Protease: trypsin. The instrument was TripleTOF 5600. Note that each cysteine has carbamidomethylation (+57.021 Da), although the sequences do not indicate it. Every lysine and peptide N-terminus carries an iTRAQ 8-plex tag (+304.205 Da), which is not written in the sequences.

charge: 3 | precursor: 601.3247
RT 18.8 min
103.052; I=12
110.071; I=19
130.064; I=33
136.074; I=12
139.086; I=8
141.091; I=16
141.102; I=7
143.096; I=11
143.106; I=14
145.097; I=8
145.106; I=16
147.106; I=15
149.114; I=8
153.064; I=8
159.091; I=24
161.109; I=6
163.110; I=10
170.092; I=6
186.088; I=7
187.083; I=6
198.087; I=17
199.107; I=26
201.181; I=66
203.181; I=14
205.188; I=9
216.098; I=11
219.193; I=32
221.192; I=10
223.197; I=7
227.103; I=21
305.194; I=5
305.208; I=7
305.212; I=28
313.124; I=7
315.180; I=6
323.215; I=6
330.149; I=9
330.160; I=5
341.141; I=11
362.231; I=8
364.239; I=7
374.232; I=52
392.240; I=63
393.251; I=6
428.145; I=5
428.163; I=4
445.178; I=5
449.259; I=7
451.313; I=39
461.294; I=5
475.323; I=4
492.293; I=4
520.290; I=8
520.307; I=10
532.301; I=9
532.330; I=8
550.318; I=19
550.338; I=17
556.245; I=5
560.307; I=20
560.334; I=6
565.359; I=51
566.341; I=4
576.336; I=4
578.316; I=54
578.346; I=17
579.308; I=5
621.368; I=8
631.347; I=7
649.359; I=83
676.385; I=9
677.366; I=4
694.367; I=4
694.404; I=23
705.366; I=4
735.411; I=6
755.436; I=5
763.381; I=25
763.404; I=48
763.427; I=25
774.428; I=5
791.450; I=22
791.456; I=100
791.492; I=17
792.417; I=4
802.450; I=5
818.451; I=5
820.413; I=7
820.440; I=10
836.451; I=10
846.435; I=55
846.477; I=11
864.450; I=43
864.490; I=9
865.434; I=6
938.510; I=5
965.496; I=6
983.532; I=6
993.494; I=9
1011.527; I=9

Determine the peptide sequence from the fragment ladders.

A neutral mass of 1800.952 Da follows from the precursor at m/z 601.3247 with charge 3+.

y series from the C-terminal end, starting value H2O + H+ (19.018):
y1 451.313: +432.295 = K(+304.21)
y2 565.359: +114.046 = N
y3 694.404: +129.045 = E
y4 791.456: +97.052 = P
y5 938.510: +147.054 = F
From the final y ion to the whole peptide (MH+): 863.45 = an unread stretch

Beginning at a proton (1.007), read the b ions from the N-terminus:
b1 392.240: +391.233 = S with the terminal +304.21
b2 578.316: +186.076 = W
b3 649.359: +71.043 = A
b4 763.404: +114.045 = N
b5 864.450: +101.046 = T
b6 1011.527: +147.077 = F

Record: peptide SWANTFPENK, matched; mass 1800.962 Da, calculated.

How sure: 0.99
Marked peaks: 159.091 = imm. W, 186.088 = internal AN, 198.087 = internal NT-H2O, 199.107 = internal PE-CO, 216.098 = internal NT, 227.103 = internal PE, 305.212 = tag ion, 392.240 = b1+, 451.313 = y1+, 520.290 = y6++, 550.338 = a2+, 560.307 = b2-H2O+, 565.359 = y2+, 578.316 = b2+, 621.368 = a3+, 631.347 = b3-H2O+, 649.359 = b3+, 676.385 = y3-H2O+, 677.366 = y3-NH3+, 694.404 = y3+, 735.411 = a4+, 763.404 = b4+, 774.428 = y4-NH3+, 791.456 = y4+, 836.451 = a5+, 846.435 = b5-H2O+, 864.450 = b5+, 938.510 = y5+, 993.494 = b6-H2O+, 1011.527 = b6+